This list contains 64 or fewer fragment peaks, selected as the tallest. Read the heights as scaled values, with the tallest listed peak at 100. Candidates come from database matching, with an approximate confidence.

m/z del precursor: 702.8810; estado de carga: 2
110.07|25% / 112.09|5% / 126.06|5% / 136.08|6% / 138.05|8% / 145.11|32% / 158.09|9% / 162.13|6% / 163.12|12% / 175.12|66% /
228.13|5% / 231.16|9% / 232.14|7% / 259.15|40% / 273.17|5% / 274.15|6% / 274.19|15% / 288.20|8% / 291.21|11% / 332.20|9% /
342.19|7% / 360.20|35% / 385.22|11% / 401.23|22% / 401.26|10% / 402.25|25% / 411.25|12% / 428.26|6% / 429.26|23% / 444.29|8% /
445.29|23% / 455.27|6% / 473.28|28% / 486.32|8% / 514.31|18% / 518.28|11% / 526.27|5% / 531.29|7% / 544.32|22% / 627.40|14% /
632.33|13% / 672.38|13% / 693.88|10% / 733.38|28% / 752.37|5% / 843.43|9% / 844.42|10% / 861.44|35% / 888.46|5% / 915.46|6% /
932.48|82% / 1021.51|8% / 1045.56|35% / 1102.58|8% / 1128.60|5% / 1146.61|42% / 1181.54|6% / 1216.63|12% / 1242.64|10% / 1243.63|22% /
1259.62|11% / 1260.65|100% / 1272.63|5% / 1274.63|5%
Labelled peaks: y1 +R = 175.12 | y2 +L = 288.20 | y3 +N = 402.25 | y4 +E = 531.29 | y5 +T = 632.33 | y6 +T = 733.38 | y7 +Q = 861.44 | y8 +A = 932.48 | y9 +L = 1045.56 | y10 +T = 1146.61 | b1 +(itraq4)-N = 259.15 | b2 +T = 360.20 | b3 +L = 473.28 | b4 +A = 544.32 | b5 +Q = 672.38 | y1-NH3 = 158.09 | y3-NH3 = 385.22 | y7-H2O = 843.43 | y7-NH3 = 844.42 | y8-NH3 = 915.46 | y10-H2O = 1128.60 | b2-H2O = 342.19 | b3-H2O = 455.27 | a1 = 231.16 | a2 = 332.20 | a3 = 445.29 | parent-H2O 2+ = 693.88 | int. NL = 228.13 | immonium R-NH3 = 112.09 | intact tag = 145.11
Peptide call: (itraq4)-NTLAQTTENLR
Confidence in the match: 0.99
Lower-ranked matches: n/a
Modifications: an iTRAQ 4-plex tag on the N-terminus | Chemical formula: C55[13C]3H101N18[15N]O21 | Cleavages seen: 10 of 10 | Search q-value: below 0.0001 | Protein match: Desmoplakin (Dsp, E9Q557) | Protein's organism: Mus musculus | Precursor neutral mass: 1403.747 Da

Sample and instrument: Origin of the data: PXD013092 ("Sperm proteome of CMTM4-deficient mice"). The sample derives from Mus musculus. Sample conditions: material: sperm; itraq mix: Cmtm4 knockout and wild type. Enzyme: trypsin. Instrument | Q Exactive.